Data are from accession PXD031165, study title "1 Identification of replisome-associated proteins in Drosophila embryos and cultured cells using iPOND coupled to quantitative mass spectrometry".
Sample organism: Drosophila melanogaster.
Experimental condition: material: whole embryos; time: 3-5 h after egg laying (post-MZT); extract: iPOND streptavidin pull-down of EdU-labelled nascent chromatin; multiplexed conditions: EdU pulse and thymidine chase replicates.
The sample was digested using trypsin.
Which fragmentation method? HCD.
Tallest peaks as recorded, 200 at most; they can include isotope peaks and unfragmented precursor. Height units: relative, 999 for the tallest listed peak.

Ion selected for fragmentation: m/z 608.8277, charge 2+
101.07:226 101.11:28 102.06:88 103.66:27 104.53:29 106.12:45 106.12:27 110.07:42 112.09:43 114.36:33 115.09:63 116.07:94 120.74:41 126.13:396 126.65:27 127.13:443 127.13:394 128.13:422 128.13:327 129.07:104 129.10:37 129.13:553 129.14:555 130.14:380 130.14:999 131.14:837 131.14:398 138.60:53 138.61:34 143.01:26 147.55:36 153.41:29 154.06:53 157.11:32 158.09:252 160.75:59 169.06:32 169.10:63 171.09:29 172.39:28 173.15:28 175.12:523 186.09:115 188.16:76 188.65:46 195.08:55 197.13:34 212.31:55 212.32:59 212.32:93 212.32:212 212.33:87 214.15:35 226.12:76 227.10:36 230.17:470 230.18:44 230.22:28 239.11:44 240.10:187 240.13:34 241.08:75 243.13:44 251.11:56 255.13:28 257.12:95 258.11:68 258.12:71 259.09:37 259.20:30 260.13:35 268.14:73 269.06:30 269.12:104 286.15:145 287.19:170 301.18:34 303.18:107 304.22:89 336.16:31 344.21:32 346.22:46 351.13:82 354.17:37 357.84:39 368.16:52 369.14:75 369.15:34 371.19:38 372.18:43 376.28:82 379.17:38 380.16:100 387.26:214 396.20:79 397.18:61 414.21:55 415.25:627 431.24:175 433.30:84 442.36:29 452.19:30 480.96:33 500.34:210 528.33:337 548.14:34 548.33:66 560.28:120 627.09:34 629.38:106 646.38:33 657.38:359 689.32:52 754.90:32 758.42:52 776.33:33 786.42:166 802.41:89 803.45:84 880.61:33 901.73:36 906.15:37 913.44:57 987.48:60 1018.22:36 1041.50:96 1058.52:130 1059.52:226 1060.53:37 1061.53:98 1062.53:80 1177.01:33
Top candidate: (+229.16)-GQIEEQQR
Reliability: 0.99
Other contenders: none
Calculated monoisotopic mass: 1215.6411 Da; Precursor error: -0.2 ppm; Intensity explained: 66%; Bond coverage: 7 of 7; Taxon: Drosophila melanogaster; Precursor neutral mass: 1215.641 Da; Order not shown by the fragments: none
What each peak is: Q immonium at 101.07, E immonium at 102.06, R-17 immonium at 112.09, reporter ion at 126.13, reporter ion at 127.13, reporter ion at 127.13, reporter ion at 128.13, reporter ion at 128.13, reporter ion at 129.13, reporter ion at 129.14, reporter ion at 130.14, reporter ion at 130.14, reporter ion at 131.14, reporter ion at 131.14, y1-18 at 157.11, y1-17 at 158.09, y1 at 175.12, cleaved tag at 230.17, a1 at 259.20, y2-17 at 286.15, b1 at 287.19, y2 at 303.18, y5-18(2+) at 336.16, IEE-18 internal at 354.17, QIE internal at 371.19, IEE internal at 372.18, a2 at 387.26, y3-17 at 414.21, b2 at 415.25, y3 at 431.24, a3 at 500.34, b3 at 528.33, y4 at 560.28, a4 at 629.38, b4 at 657.38, y5 at 689.32, a5 at 758.42, b5 at 786.42, y6 at 802.41, y7-17 at 913.44